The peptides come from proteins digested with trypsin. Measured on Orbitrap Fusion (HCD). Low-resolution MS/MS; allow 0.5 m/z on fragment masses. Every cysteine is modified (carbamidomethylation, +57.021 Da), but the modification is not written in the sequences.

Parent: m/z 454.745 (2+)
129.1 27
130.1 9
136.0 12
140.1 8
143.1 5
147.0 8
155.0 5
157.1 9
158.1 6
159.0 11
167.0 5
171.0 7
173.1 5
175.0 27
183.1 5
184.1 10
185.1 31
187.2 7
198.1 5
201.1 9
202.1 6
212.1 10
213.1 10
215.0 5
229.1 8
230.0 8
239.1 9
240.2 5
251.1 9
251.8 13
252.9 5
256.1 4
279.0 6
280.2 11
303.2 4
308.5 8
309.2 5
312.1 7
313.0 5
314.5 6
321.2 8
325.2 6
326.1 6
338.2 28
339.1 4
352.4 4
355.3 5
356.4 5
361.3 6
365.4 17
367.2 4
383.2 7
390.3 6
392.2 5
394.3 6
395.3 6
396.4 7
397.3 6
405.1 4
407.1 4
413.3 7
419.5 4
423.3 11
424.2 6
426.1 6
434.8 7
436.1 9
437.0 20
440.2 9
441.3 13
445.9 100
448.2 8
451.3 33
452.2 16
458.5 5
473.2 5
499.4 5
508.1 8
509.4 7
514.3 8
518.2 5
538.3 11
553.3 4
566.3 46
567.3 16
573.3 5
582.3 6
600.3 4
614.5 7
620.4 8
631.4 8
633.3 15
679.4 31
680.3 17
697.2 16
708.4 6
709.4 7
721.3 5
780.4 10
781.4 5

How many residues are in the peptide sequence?
The peptide is 7 residues long.

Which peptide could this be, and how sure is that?
  QTLDIYR: 0.99

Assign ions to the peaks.
136.0 = Imm-Y | 157.1 = y(1)-H2O | 175.0 = y(1) | 212.1 = b(2)-H2O | 213.1 = b(2)-NH3 | 230.0 = b(2) | 325.2 = b(3)-H2O | 338.2 = y(2) | 440.2 = b(4)-H2O | 441.3 = b(4)-NH3 | 445.9 = p-H2O^2 | 451.3 = y(3) | 553.3 = b(5)-H2O | 566.3 = y(4) | 567.3 = y(4) M+1 | 679.4 = y(5) | 680.3 = y(5) M+1 | 780.4 = y(6) | 781.4 = y(6) M+1